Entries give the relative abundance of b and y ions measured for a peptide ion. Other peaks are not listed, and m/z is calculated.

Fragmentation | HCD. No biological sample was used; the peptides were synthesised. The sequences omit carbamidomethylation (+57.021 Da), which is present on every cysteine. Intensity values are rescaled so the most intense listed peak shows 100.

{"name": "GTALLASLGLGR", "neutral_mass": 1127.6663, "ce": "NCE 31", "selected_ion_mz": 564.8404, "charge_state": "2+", "mz": [673.399, 786.483, 602.362, 402.246, 343.198, 515.330, 230.114, 899.567, 970.604, 232.140, 456.282, 345.224, 159.076, 175.119, 527.319, 614.351, 393.745, 450.287, 727.435], "intensity": [100, 66, 45, 27, 19, 13, 12, 11, 5, 5, 5, 4, 3, 2, 2, 1, 1, 1, 1], "ion": ["y7", "y8", "y6", "y4", "b4", "y5", "b3", "y9", "y10", "y2", "b5", "y3", "b2", "y1", "b6", "b7", "y8^2", "y9^2", "b8"]}

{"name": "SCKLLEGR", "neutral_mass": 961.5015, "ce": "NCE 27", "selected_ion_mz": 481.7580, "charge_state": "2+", "mz": [587.351, 715.446, 474.267, 248.070, 358.227, 232.140, 438.242, 489.249, 361.183, 376.165, 731.376, 602.333, 175.119, 788.397], "intensity": [100, 79, 73, 50, 39, 32, 30, 29, 22, 13, 9, 8, 3, 1], "ion": ["y5", "y6", "y4", "b2", "y6^2", "y2", "y7^2", "b4", "y3", "b3", "b6", "b5", "y1", "b7"]}

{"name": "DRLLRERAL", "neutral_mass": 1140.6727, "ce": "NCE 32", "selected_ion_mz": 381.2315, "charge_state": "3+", "mz": [435.780, 379.238, 385.219, 272.135, 488.283, 498.303, 327.706, 322.696, 132.102, 359.240, 470.278, 392.227, 203.139, 783.447], "intensity": [100, 91, 71, 61, 61, 32, 29, 29, 26, 21, 16, 14, 9, 8], "ion": ["y7^2", "y6^2", "b3", "b2", "y4", "b4", "b5^2", "y5^2", "y1", "y3", "b7^2", "b6^2", "y2", "b6"]}

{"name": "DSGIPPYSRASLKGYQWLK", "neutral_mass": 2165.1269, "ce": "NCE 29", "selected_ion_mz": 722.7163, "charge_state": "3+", "mz": [897.489, 848.962, 260.088, 147.113, 373.172, 982.541, 794.420, 260.197, 446.276, 203.066, 922.515, 574.335, 737.398], "intensity": [100, 14, 11, 9, 6, 3, 3, 3, 2, 2, 1, 1, 1], "ion": ["y15^2", "y14^2", "b3", "y1", "b4", "y17^2", "y6", "y2", "y3", "b2", "y7", "y4", "y5"]}

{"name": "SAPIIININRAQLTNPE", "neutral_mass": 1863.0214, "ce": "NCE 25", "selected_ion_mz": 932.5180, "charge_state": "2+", "mz": [245.113, 1619.923, 359.156, 369.213, 482.297, 1269.655, 1505.880, 1291.748, 1404.832, 1382.739, 1042.528, 256.129, 646.378, 573.288, 702.920, 1163.690, 460.204, 1092.652, 810.465, 853.483, 1495.823, 595.381, 753.444, 1155.612, 822.508, 709.424, 928.485, 701.346, 858.991, 772.384, 546.830, 159.076, 148.060, 936.551, 582.348, 1608.907, 1705.960], "intensity": [100, 23, 20, 12, 11, 10, 10, 9, 9, 9, 8, 7, 6, 5, 5, 5, 5, 5, 4, 4, 4, 4, 3, 3, 3, 3, 2, 2, 1, 1, 1, 1, 1, 1, 1, 1, 1], "ion": ["y2", "b15", "y3", "b4", "b5", "y11", "b14", "b12", "b13", "y12", "y9", "b3", "b12^2", "y5", "b13^2", "b11", "y4", "b10", "b15^2", "y15^2", "y13", "b6", "b14^2", "y10", "b8", "b7", "y8", "y6", "b16^2", "y7", "b10^2", "b2", "y1", "b9", "b11^2", "y14", "y15"]}

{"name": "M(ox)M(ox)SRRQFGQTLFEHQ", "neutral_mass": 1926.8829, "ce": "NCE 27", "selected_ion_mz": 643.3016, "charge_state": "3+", "mz": [822.885, 147.076, 284.135, 891.414, 758.363, 628.287, 684.829, 413.178, 560.246, 673.330, 347.660, 774.378, 411.689, 695.847, 959.458, 513.734, 577.763, 295.078, 485.223], "intensity": [100, 86, 58, 46, 18, 14, 13, 7, 5, 4, 2, 2, 2, 1, 1, 1, 1, 1, 1], "ion": ["b13^2", "y1", "y2", "b14^2", "b12^2", "b10^2", "b11^2", "y3", "y4", "y5", "b5^2", "y6", "b6^2", "y11^2", "y8", "b8^2", "b9^2", "b2", "b7^2"]}

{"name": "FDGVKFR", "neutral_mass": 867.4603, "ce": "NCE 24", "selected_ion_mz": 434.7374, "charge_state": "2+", "mz": [303.690, 606.372, 361.203, 450.282, 721.399, 263.103, 320.124, 322.187, 175.119, 549.351, 419.193, 694.356, 275.179, 547.287], "intensity": [100, 63, 62, 49, 31, 25, 18, 13, 8, 7, 3, 2, 1, 1], "ion": ["y5^2", "y5", "y6^2", "y3", "y6", "b2", "b3", "y2", "y1", "y4", "b4", "b6", "y4^2", "b5"]}

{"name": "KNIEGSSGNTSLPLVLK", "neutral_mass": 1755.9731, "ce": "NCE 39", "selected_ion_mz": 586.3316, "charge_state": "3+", "mz": [569.402, 147.113, 260.197, 359.265, 285.205, 769.518, 773.379, 682.486, 887.422, 485.272, 356.229, 629.325, 243.140, 472.349, 542.293, 870.566, 716.357], "intensity": [100, 64, 45, 28, 25, 20, 17, 16, 16, 13, 13, 12, 11, 11, 10, 7, 5], "ion": ["y5", "y1", "y2", "y3", "y5^2", "y7", "b8", "y6", "b9", "b4", "b3", "b6", "b4^2", "y4", "b5", "y8", "b7"]}

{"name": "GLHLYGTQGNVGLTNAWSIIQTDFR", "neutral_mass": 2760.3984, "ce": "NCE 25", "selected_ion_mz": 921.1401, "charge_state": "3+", "mz": [979.521, 779.405, 798.910, 666.321, 1165.600, 892.489, 538.262, 322.187, 1140.580, 1350.680, 1236.637, 891.950, 437.214, 599.304, 1451.728, 584.319, 570.793, 583.304, 421.256, 706.370, 308.172, 1041.511, 870.447, 655.846, 1310.685, 927.468, 521.259, 935.466, 763.392, 1197.601, 742.388, 1596.813, 1621.833, 175.119, 992.008, 641.341, 860.954, 726.367, 1411.733, 1352.696, 1048.550, 675.844, 390.206, 1112.579, 811.420, 1163.103, 1525.776, 618.822, 490.264, 171.113, 782.910, 1564.812, 435.727, 1089.551, 464.238, 1220.616, 446.748, 333.664], "intensity": [100, 92, 82, 66, 65, 51, 41, 37, 18, 18, 18, 17, 17, 17, 16, 16, 16, 15, 15, 15, 14, 13, 12, 12, 12, 12, 11, 10, 10, 10, 9, 8, 7, 7, 5, 5, 5, 5, 4, 4, 4, 3, 3, 3, 3, 2, 2, 2, 2, 2, 2, 1, 1, 1, 1, 1, 1, 1], "ion": ["y8", "y6", "b16^2", "y5", "y9", "y7", "y4", "y2", "b11", "y11", "y10", "b17^2", "y3", "b12^2", "y12", "b5", "b11^2", "y9^2", "b4", "b14^2", "b3", "b10", "b8", "b13^2", "b13", "b9", "b10^2", "b18^2", "b15^2", "b12", "b7", "b16", "y14", "y1", "b19^2", "b6", "y15^2", "y12^2", "b14", "y24^2", "b20^2", "y11^2", "y6^2", "b21^2", "y14^2", "b22^2", "b15", "y10^2", "y8^2", "b2", "y13^2", "y13", "b8^2", "y20^2", "b9^2", "b23^2", "y7^2", "y5^2"]}

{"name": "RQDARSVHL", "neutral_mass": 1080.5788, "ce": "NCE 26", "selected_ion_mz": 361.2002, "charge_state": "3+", "mz": [400.194, 341.703, 475.749, 407.220, 357.686, 132.102, 285.167, 269.161, 314.170, 455.261, 399.217, 813.433, 797.426, 463.246, 471.231, 925.485, 627.332], "intensity": [100, 99, 67, 48, 21, 13, 10, 8, 4, 3, 2, 2, 1, 1, 1, 1, 1], "ion": ["b3", "y6^2", "b8^2", "b7^2", "b6^2", "y1", "b2", "y2", "b5^2", "y4", "y7^2", "b7", "y7", "y8^2", "b4", "y8", "b5"]}